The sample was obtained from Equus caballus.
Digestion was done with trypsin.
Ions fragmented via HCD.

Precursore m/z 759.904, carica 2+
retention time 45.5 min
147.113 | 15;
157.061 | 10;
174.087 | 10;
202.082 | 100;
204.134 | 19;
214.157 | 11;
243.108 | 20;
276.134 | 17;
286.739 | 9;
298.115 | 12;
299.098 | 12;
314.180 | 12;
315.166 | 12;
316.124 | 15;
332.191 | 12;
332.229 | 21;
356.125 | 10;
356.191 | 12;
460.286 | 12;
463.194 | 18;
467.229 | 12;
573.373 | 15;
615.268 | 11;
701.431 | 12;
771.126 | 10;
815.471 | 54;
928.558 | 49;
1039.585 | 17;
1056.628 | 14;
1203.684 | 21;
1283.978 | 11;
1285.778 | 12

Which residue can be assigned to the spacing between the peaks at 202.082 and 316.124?
Subtraction gives 114.042, which matches the residue mass of asparagine (N) (114.043).

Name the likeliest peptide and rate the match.
NSNFQLNQLQGKK, probability 99%

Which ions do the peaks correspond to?
147.113: y1 +K
332.229: y3 +GK
460.286: y4 +Q
573.373: y5 +L
701.431: y6 +Q
815.471: y7 +N
928.558: y8 +L
1203.684: y10 +FQ
202.082: b2 +NS
316.124: b3 +N
463.194: b4 +F
1039.585: y9-NH3
298.115: b3-H2O
299.098: b3-NH3
174.087: a2
243.108: internal-NQ
276.134: internal-FQ
314.180: internal-QGK
356.191: internal-QLN

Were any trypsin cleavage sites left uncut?
1, located after K12.

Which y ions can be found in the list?
y1, y3, y4, y5, y6, y7, y8 and y10.

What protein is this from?
Serotransferrin (TF, P27425), residues 120 to 132 (other genes whose proteins hold it: 1).

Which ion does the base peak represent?
m/z 202.082: b2, the first 2 residues (NS), charge 1+.